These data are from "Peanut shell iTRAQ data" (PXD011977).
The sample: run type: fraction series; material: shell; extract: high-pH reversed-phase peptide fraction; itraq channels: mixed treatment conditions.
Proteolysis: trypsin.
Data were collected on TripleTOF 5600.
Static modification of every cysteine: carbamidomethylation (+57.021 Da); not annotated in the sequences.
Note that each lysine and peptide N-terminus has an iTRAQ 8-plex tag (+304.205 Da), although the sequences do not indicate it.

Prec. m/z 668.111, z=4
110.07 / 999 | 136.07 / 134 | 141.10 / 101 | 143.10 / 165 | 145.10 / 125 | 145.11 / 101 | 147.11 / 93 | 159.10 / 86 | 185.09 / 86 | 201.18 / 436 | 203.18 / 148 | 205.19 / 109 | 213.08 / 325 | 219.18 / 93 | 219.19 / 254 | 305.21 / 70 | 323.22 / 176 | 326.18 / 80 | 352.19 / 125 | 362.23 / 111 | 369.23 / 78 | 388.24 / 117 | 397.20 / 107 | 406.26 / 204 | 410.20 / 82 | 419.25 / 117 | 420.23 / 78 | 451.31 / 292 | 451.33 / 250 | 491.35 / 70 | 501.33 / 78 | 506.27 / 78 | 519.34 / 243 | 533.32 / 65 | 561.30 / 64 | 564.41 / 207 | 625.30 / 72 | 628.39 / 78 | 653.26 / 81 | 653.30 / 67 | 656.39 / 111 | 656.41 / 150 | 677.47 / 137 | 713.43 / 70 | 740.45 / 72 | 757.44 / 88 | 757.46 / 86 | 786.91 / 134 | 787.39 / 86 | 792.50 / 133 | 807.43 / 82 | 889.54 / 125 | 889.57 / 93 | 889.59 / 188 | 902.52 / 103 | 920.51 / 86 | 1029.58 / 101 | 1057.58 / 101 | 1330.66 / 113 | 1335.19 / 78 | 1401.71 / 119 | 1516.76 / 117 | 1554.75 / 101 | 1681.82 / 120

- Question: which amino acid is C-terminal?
  Lysine (K)

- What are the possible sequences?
  TIHTYHSEGAGGGHAPDIIK (99%)

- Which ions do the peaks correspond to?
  {"imm H": 110.07, "imm Y": 136.07, "y4-NH3++": 388.24, "b1": 406.26, "a2": 491.35, "b2-H2O": 501.33, "b2": 519.34, "y2": 564.41, "b3": 656.41, "b4": 757.44, "y4": 792.50, "y5": 889.57, "b5-H2O": 902.52, "b5": 920.51, "a6": 1029.58, "b6": 1057.58, "b9": 1330.66, "b10": 1401.71, "b13-H2O": 1554.75}

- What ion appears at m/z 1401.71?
  At m/z 1401.71 the ion is b10, which denotes the first 10 residues (TIHTYHSEGA), charge 1+.

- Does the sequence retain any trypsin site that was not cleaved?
  There are none.

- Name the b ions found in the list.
  b1, b2, b3, b4, b5, b6, b9 and b10.